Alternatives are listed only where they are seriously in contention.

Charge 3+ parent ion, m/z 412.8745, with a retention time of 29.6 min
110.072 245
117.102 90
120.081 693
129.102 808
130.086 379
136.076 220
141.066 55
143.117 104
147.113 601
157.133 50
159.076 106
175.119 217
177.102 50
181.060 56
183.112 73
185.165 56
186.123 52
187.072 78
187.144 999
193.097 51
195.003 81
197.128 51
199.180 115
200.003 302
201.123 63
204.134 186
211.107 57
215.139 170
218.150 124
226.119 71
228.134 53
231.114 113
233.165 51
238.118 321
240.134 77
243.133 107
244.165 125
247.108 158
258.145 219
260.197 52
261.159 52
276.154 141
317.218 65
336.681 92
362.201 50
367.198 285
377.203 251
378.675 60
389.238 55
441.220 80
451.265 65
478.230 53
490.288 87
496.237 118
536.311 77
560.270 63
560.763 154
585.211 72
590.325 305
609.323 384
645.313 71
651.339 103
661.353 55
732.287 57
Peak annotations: y1 +K at 147.113, y2 +E at 276.154, y3 +L at 389.238, y4 +F at 536.311, y5 +D at 651.339, b2 +VQ at 228.134, y1-H2O at 129.102, y1-NH3 at 130.086, y2-H2O at 258.145, y8-H2O++ at 496.237, y9-H2O++ at 560.270, y9-NH3++ at 560.763, b2-NH3 at 211.107, imm F at 120.081
Candidate: VQDDKDFLEK
Match confidence: secure
PTMs: none | Elemental formula: C54H85N13O20 | Monoisotopic mass: 1235.6034 Da | Precursor mass error: -1.4 ppm | Explained intensity: 34% | Backbone bonds with an ion: 6 of 9 | Precursor neutral mass: 1235.602 Da | Residues the ladder does not order: V1-Q2, D3-K5

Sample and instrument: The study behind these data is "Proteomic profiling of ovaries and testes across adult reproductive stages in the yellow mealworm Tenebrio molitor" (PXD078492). Organism(s): Tenebrio molitor. The sample: material: ovary; time: 1 days post-eclosion. Proteolysis: trypsin. Acquired on Q Exactive HF with HCD.